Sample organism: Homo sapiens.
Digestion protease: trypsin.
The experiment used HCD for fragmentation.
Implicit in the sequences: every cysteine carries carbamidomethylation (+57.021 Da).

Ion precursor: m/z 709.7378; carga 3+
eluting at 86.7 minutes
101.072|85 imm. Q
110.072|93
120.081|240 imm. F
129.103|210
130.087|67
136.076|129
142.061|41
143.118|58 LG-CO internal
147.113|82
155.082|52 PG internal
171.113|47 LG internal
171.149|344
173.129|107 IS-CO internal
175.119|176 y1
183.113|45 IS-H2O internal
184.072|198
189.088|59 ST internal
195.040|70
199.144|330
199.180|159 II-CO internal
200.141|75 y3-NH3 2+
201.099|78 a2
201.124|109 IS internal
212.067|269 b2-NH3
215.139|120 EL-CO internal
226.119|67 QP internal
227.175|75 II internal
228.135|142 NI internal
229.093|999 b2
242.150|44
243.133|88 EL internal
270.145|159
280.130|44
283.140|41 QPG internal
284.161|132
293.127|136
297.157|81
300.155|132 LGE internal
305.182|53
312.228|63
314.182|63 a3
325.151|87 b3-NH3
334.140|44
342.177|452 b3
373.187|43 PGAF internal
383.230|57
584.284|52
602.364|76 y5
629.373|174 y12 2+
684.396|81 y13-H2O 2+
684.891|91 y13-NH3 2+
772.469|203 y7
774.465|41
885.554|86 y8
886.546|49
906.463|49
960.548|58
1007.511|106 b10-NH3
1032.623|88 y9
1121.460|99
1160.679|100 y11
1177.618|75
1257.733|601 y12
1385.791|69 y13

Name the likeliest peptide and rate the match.
  NNIISTVQPGAFLGLGELKR, 99%

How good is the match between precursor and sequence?
The theoretical m/z is 709.7355, which gives an error of +3.2 ppm.

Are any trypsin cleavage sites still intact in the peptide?
Yes, 1: after K19.

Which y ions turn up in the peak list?
y1, y5, y7, y8, y9, y11, y12 and y13.

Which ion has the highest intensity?
Identity of m/z 229.093: b2 - the first 2 residues (NN), charge 1+.